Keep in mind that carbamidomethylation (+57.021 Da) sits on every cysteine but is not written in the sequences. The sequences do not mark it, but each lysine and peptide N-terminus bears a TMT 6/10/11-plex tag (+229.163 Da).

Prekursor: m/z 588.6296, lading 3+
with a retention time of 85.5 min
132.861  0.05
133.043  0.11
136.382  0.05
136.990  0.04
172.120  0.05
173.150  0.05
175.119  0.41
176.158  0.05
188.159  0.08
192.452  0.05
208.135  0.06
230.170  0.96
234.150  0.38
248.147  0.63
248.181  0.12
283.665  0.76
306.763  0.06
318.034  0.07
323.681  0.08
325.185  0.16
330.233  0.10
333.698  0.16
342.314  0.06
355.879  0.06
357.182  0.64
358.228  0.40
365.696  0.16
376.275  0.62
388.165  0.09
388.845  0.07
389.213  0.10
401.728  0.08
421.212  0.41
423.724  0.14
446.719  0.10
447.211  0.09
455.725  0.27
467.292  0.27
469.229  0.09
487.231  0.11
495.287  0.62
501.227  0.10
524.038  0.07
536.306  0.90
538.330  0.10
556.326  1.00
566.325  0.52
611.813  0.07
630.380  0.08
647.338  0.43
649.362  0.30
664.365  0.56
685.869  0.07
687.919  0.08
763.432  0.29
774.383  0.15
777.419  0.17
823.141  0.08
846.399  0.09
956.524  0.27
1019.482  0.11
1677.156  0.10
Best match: QHAM(+15.99)QCVQCK
Probability: 0.99
Alternative assignments: none
Modifications: oxidation on M4
Monoisotopic mass: 1762.8683 Da
Explained intensity: 62%
Bonds covered: 9 of 9
Organism: Homo sapiens
Neutral mass: 1762.867 Da
Stretches of unproven order: none
Ion assignments:
132.861  0.05 "unknown"
133.043  0.11 "C(cam) immonium"
136.382  0.05 "unknown"
136.990  0.04 "unknown"
172.120  0.05 "unknown"
173.150  0.05 "unknown"
175.119  0.41 "unknown"
176.158  0.05 "unknown"
188.159  0.08 "unknown"
192.452  0.05 "unknown"
208.135  0.06 "unknown"
230.170  0.96 "whole tag"
234.150  0.38 "unknown"
248.147  0.63 "b2 2+"
248.181  0.12 "unknown"
283.665  0.76 "b3 2+"
306.763  0.06 "unknown"
318.034  0.07 "unknown"
323.681  0.08 "unknown"
325.185  0.16 "unknown"
330.233  0.10 "a1"
333.698  0.16 "unknown"
342.314  0.06 "unknown"
355.879  0.06 "unknown"
357.182  0.64 "b4 2+"
358.228  0.40 "b1"
365.696  0.16 "unknown"
376.275  0.62 "y1"
388.165  0.09 "QCV internal"
388.845  0.07 "unknown"
389.213  0.10 "unknown"
401.728  0.08 "unknown"
421.212  0.41 "b5 2+"
423.724  0.14 "unknown"
446.719  0.10 "unknown"
447.211  0.09 "unknown"
455.725  0.27 "unknown"
467.292  0.27 "a2"
469.229  0.09 "unknown"
487.231  0.11 "unknown"
495.287  0.62 "b2"
501.227  0.10 "b6 2+"
524.038  0.07 "unknown"
536.306  0.90 "y2"
538.330  0.10 "a3"
556.326  1.00 "unknown"
566.325  0.52 "b3"
611.813  0.07 "unknown"
630.380  0.08 "unknown"
647.338  0.43 "y3-NH3"
649.362  0.30 "b4-CH4SO"
664.365  0.56 "y3"
685.869  0.07 "unknown"
687.919  0.08 "unknown"
763.432  0.29 "y4"
774.383  0.15 "unknown"
777.419  0.17 "b5-CH4SO"
823.141  0.08 "unknown"
846.399  0.09 "unknown"
956.524  0.27 "unknown"
1019.482  0.11 "unknown"
1677.156  0.10 "unknown"

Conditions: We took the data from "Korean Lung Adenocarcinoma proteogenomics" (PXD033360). Sample origin: Homo sapiens. Proteins were proteolysed with trypsin. The fragmentation method was HCD, and the measurements were made on Q Exactive.